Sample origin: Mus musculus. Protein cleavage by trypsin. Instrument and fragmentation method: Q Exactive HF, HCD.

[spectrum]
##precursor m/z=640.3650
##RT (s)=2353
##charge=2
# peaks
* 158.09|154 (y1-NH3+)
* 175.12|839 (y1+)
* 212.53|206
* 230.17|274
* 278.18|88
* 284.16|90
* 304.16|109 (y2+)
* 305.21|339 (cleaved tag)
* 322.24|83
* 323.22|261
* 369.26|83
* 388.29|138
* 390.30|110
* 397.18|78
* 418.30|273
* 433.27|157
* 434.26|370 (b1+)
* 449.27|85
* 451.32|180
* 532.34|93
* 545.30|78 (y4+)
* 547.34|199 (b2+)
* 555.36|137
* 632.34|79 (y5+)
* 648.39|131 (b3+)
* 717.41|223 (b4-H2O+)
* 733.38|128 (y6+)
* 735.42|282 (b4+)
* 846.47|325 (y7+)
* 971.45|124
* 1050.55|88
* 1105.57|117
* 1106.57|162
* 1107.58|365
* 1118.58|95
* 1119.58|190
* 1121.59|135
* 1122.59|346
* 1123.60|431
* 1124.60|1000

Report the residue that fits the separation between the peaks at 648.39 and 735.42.
Gap: 87.03 | Match: serine (S) | Residue mass: 87.03

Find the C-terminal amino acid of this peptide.
It is arginine (R).

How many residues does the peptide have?
Length: 8 residues.

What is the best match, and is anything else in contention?
(tmtpro)-EITSLQER (0.99)